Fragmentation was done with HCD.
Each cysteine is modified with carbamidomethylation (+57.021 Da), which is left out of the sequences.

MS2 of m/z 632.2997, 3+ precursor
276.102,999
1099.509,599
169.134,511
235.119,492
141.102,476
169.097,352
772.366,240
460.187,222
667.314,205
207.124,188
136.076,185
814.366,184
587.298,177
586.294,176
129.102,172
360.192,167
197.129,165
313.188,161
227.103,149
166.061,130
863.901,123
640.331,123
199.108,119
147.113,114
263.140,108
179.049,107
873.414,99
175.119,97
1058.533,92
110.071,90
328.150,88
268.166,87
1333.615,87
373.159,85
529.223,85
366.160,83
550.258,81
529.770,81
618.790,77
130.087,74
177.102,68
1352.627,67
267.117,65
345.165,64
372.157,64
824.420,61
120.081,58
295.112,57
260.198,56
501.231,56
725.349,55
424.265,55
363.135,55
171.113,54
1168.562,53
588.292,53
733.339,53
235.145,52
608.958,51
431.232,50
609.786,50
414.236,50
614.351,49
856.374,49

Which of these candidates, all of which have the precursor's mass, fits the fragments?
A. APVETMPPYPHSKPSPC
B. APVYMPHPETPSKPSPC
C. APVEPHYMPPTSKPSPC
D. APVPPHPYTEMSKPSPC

Choice B (APVYMPHPETPSKPSPC). Number of matched b and y ions: 9 for A, 16 for B, 10 for C and 9 for D.

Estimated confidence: 99%
Marked peaks: [(179.049, "y1"), (276.102, "y2"), (363.135, "y3"), (460.187, "y4"), (772.366, "y7"), (873.414, "y8"), (1099.509, "y10"), (550.258, "y10^2+"), (618.790, "y11^2+"), (1333.615, "y12"), (667.314, "y12^2+"), (814.366, "y14^2+"), (863.901, "y15^2+"), (169.097, "b2"), (268.166, "b3"), (431.232, "b4"), (609.786, "y11-H2O^2+"), (141.102, "a2"), (169.134, "internal PV-CO"), (171.113, "internal TP-CO"), (197.129, "internal PV"), (199.108, "internal TP"), (207.124, "internal PH-CO"), (227.103, "internal PE"), (235.119, "internal PH"), (235.145, "internal VY-CO"), (263.140, "internal VY"), (267.117, "internal YM-CO"), (295.112, "internal YM"), (313.188, "internal PSK"), (328.150, "internal PET"), (360.192, "internal PVY"), (366.160, "internal MPH"), (414.236, "internal TPSK"), (529.223, "internal YMPH"), (640.331, "internal PETPSK"), (725.349, "internal PVYMPH"), (110.071, "immonium H"), (136.076, "immonium Y")]